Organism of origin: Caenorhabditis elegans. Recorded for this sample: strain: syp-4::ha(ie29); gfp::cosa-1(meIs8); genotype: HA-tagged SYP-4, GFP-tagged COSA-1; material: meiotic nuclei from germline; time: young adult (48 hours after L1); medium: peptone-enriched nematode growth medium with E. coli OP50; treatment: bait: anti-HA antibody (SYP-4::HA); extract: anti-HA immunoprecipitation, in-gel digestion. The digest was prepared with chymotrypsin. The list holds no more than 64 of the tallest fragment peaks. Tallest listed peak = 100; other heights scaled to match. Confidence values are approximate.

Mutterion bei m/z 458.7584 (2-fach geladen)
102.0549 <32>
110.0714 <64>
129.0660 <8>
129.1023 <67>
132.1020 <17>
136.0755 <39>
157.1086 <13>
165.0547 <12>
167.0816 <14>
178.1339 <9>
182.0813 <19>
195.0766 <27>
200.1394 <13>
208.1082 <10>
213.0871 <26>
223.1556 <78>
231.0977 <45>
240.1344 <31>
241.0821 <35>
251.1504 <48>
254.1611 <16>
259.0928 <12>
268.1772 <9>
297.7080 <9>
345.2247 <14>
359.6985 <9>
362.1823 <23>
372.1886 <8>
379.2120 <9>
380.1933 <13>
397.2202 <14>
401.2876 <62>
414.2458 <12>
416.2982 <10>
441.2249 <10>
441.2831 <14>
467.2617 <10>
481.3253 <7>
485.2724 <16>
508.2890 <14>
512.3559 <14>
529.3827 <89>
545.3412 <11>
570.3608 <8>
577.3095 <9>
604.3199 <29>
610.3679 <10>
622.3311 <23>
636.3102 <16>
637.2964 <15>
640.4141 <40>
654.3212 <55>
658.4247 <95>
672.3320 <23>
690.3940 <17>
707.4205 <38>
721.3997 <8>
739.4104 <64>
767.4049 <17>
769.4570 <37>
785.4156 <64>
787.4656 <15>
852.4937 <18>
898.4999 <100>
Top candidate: EEEKRIL (0.99)
Monoisotopic mass: 915.5025 Da
Precursor error: -0.3 ppm
Share of listed intensity explained: 39%
Source protein: Synaptonemal complex protein 4 (syp-4, Q9N5K3)
Peptide ends: one end was not made by the enzyme
Stretches of unproven order: none
Ion assignments:
102.0549 <32> = a1
110.0714 <64> = unassigned
129.0660 <8> = unassigned
129.1023 <67> = unassigned
132.1020 <17> = y1
136.0755 <39> = unassigned
157.1086 <13> = unassigned
165.0547 <12> = unassigned
167.0816 <14> = unassigned
178.1339 <9> = unassigned
182.0813 <19> = unassigned
195.0766 <27> = unassigned
200.1394 <13> = unassigned
208.1082 <10> = unassigned
213.0871 <26> = unassigned
223.1556 <78> = unassigned
231.0977 <45> = a2
240.1344 <31> = unassigned
241.0821 <35> = b2-H2O
251.1504 <48> = unassigned
254.1611 <16> = unassigned
259.0928 <12> = b2
268.1772 <9> = unassigned
297.7080 <9> = unassigned
345.2247 <14> = unassigned
359.6985 <9> = unassigned
362.1823 <23> = unassigned
372.1886 <8> = unassigned
379.2120 <9> = unassigned
380.1933 <13> = unassigned
397.2202 <14> = unassigned
401.2876 <62> = y3
414.2458 <12> = EKR internal
416.2982 <10> = unassigned
441.2249 <10> = unassigned
441.2831 <14> = unassigned
467.2617 <10> = unassigned
481.3253 <7> = unassigned
485.2724 <16> = unassigned
508.2890 <14> = unassigned
512.3559 <14> = y4-NH3
529.3827 <89> = y4
545.3412 <11> = unassigned
570.3608 <8> = unassigned
577.3095 <9> = unassigned
604.3199 <29> = unassigned
610.3679 <10> = unassigned
622.3311 <23> = unassigned
636.3102 <16> = unassigned
637.2964 <15> = unassigned
640.4141 <40> = y5-H2O
654.3212 <55> = b5-H2O
658.4247 <95> = y5
672.3320 <23> = b5
690.3940 <17> = unassigned
707.4205 <38> = unassigned
721.3997 <8> = unassigned
739.4104 <64> = unassigned
767.4049 <17> = b6-H2O
769.4570 <37> = y6-H2O
785.4156 <64> = b6
787.4656 <15> = y6
852.4937 <18> = unassigned
898.4999 <100> = unassigned